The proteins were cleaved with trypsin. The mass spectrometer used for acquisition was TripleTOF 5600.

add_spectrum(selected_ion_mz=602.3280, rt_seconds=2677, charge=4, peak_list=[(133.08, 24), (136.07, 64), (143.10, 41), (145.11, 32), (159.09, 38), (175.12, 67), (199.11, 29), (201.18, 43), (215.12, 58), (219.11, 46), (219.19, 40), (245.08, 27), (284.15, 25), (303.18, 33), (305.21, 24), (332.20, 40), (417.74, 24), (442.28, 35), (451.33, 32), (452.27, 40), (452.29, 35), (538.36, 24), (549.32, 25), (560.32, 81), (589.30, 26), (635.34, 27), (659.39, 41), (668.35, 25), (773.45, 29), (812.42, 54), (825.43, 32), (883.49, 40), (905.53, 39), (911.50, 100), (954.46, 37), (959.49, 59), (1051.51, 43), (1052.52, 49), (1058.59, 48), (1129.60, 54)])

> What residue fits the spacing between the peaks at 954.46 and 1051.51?
The observed gap, 97.05, agrees with the residue mass of proline (P), 97.05.

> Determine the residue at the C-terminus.
R, arginine.

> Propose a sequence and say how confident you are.
(itraq8)-HQQNVFALIPEEFFNLR (firm)

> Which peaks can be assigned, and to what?
175.12: y1, 305.21: cleaved tag, 442.28: b1, 549.32: y4, 812.42: b4, 825.43: y6, 911.50: b5, 954.46: y7, 1051.51: y8, 1058.59: b6, 1129.60: b7

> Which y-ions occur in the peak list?
y1, y4, y6, y7 and y8.

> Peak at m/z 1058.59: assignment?
That's b6 at m/z 1058.59, in other words the first 6 residues (HQQNVF), charge 1+.